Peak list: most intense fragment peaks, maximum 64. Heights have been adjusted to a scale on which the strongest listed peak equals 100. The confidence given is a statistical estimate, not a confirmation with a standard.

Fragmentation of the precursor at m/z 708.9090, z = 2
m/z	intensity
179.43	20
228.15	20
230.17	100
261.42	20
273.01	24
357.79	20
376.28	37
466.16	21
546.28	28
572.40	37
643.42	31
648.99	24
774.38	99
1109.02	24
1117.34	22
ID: [TMT6plex]-DNSLDAPVK[TMT6plex]
Conf.: 99%
Elemental formula: C56[13C]8H107N13[15N]2O20; Mass error: +0.6 ppm; From protein: MAP kinase-activated protein kinase 5 (MAPKAPK5, Q8IW41); Position in protein: 158-166; Taxon: Homo sapiens
Fragment annotation: 230.17 -> cleaved tag | 376.28 -> y1 | 546.28 -> b3 | 572.40 -> y3 | 774.38 -> b5

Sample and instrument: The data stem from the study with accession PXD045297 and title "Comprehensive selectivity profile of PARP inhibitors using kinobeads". The specimen is from Homo sapiens. The proteins had been digested by trypsin.